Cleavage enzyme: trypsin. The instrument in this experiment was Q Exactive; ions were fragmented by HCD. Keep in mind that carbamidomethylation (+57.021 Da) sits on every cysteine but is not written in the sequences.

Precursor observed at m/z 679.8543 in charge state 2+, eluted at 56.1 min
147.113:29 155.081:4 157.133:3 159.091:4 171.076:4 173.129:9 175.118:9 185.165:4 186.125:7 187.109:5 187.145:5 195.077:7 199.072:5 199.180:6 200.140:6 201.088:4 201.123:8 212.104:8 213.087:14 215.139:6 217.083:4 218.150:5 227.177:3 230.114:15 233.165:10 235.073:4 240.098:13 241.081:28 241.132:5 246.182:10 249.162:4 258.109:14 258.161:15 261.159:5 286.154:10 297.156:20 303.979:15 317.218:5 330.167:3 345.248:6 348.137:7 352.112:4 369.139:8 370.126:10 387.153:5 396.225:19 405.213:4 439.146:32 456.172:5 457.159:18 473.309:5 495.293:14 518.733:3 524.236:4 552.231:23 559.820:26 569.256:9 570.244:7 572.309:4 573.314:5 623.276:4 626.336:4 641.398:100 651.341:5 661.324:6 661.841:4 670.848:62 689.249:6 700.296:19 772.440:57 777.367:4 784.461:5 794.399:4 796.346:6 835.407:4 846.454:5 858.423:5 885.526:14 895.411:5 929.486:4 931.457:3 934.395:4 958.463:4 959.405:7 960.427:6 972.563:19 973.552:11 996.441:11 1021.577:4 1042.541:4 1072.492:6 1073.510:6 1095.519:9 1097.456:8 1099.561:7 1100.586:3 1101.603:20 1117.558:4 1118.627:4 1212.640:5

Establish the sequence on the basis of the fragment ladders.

The 2+ precursor at m/z 679.8543 corresponds to a neutral mass of 1357.694 Da.

Stepping through the y ions from the C-terminus, beginning from water plus a proton (19.018):
y1 147.113: +128.095 = K
y2 246.182: +99.069 = V
y3 345.248: +99.066 = V
y4 473.309: +128.061 = Q
y6 641.398: +168.089 = a mass that would fit A + P
y7 772.440: +131.042 = M
y8 885.526: +113.086 = L/I
y9 972.563: +87.037 = S
y10 1101.603: +129.040 = E
How far from the last y ion to MH+? 257.10 = a mass that would fit A + W, or C(+57.02) + P, or E + Q

b-ion ladder, read starting at the N-terminus, from a single proton (1.007):
b2 258.109: +257.102 = a mass that would fit A + W, or C(+57.02) + P, or E + Q
b3 387.153: +129.044 = E

Together the steps give {257.102}ESLM{168.089}QVVK, with each open stretch written as its mass. L = Leu or Ile.

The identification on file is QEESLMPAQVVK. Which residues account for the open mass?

257.102: QE, 257.101 by calculation
168.089: PA, 168.090 by calculation
The peptide's calculated mass is 1357.691 Da.

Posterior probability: 0.99
Peak labels: 147.113 is y(1), 173.129 is SL-CO internal, 199.072 is ES-H2O internal, 201.123 is SL internal, 217.083 is ES internal, 230.114 is a(2), 240.098 is b(2)-H2O, 241.081 is b(2)-NH3, 246.182 is y(2), 258.109 is b(2), 297.156 is PAQ internal, 330.167 is ESL internal, 345.248 is y(3), 369.139 is b(3)-H2O, 370.126 is b(3)-NH3, 387.153 is b(3), 396.225 is PAQV internal, 456.172 is b(4)-H2O, 457.159 is b(4)-NH3, 473.309 is y(4), 495.293 is PAQVV internal, 569.256 is b(5)-H2O, 570.244 is b(5)-NH3, 641.398 is y(6), 670.848 is prec-H2O 2+, 700.296 is b(6)-H2O, 772.440 is y(7), 885.526 is y(8), 972.563 is y(9), 996.441 is b(9)-H2O, 1095.519 is b(10)-H2O, 1101.603 is y(10), 1212.640 is y(11)-H2O